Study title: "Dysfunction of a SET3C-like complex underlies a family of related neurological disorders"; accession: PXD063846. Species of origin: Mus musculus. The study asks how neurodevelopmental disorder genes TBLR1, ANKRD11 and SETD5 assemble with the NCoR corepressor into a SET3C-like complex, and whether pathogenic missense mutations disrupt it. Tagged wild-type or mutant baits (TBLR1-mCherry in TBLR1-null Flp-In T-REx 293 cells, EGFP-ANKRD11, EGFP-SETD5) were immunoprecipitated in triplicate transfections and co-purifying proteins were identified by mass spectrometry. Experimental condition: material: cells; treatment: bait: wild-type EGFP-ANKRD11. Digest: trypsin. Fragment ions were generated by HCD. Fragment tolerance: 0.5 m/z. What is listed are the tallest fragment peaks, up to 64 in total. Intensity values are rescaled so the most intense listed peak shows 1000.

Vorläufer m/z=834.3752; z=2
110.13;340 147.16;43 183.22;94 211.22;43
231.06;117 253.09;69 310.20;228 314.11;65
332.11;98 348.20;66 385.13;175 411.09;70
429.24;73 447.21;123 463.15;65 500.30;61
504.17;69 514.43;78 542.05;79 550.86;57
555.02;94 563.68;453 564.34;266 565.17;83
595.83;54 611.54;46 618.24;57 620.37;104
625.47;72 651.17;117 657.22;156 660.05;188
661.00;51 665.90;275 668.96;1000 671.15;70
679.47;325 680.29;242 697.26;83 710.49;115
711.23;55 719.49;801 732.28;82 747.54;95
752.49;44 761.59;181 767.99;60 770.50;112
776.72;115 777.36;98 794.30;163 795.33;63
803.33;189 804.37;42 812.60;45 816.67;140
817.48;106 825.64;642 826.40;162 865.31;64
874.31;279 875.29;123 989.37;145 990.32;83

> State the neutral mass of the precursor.
The expression (m/z − 1.00728) × 2 evaluates to 1666.736 Da.

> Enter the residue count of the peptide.
Residue count: 15.

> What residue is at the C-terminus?
Lysine [K].

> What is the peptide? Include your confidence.
1) DDTPLHDAANNGHYK 0.99

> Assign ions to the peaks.
mz,ion
668.96,y12^2
719.49,y13^2
825.64,precursor-H2O^2
563.68,y10^2
110.13,imm(H)
679.47,b6
874.31,y8
310.20,y2
803.33,y7
794.30,b7
989.37,y9
875.29,y8 13C
447.21,y3
231.06,b2
710.49,y13-H2O^2
620.37,y11^2
332.11,b3
990.32,y9 13C
732.28,y6
411.09,b4-H2O
504.17,y4
314.11,b3-H2O
865.31,b8
795.33,b7 13C
618.24,y5
147.16,y1
804.37,y7 13C

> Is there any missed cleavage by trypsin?
No, none.

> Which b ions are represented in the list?
b2, b3, b6, b7 and b8.

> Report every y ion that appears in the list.
y1, y2, y3, y4, y5, y6, y7, y8, y9, y10, y11, y12 and y13.

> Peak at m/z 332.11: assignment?
Ion: b3. m/z: 332.11. Corresponds to the first 3 residues (DDT), charge 1+.